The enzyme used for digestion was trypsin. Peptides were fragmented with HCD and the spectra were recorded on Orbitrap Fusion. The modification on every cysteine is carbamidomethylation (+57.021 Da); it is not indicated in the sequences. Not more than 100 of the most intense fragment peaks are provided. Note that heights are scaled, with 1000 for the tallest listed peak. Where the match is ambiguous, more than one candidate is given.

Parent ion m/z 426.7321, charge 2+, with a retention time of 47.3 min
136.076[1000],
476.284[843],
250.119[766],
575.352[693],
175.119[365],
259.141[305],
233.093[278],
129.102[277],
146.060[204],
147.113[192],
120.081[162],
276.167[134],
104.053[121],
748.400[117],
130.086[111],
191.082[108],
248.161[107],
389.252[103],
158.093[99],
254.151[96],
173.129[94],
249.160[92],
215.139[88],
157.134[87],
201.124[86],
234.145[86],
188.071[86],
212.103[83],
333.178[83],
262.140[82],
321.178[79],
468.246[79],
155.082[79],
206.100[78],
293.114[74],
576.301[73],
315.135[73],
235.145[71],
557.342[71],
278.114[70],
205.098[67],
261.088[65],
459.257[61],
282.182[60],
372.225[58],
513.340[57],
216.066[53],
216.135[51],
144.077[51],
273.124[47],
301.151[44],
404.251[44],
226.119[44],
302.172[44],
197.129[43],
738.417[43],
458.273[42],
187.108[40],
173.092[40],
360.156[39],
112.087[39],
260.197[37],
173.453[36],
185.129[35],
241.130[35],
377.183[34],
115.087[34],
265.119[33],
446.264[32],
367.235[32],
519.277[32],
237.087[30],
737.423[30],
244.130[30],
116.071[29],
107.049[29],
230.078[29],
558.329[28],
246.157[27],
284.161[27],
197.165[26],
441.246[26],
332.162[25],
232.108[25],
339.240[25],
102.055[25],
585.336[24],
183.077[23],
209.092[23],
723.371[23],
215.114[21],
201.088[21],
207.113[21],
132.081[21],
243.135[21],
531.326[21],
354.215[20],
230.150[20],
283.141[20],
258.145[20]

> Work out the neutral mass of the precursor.
The expression (m/z − 1.00728) × 2 evaluates to 851.450 Da.

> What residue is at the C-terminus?
Arginine (R)

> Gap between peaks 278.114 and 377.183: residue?
Peak-to-peak difference 99.069; matches valine (V), residue mass 99.068.

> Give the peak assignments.
112.087 (immonium R-NH3), 136.076 (immonium Y), 158.093 (y1-NH3), 173.129 (int(SL-CO)), 175.119 (y1), 187.108 (int(VS)), 197.129 (int(LT-H2O)), 201.124 (int(SL)), 215.139 (int(LT)), 250.119 (a2), 259.141 (y2-NH3), 261.088 (b2-NH3), 276.167 (y2), 278.114 (b2), 284.161 (int(SLT-H2O)), 302.172 (int(SLT)), 360.156 (b3-NH3), 372.225 (y3-NH3), 377.183 (b3), 389.252 (y3), 458.273 (y4-H2O), 459.257 (y4-NH3), 476.284 (y4), 557.342 (y5-H2O), 558.329 (y5-NH3), 575.352 (y5), 738.417 (y6)

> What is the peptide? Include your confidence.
{"NYVSLTR": "99%"}

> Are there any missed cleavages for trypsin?
Zero.

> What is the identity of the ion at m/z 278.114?
m/z 278.114 = b2; the first 2 residues (NY), charge 1+.

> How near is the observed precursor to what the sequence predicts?
Calc. m/z 426.7323, error -0.5 ppm.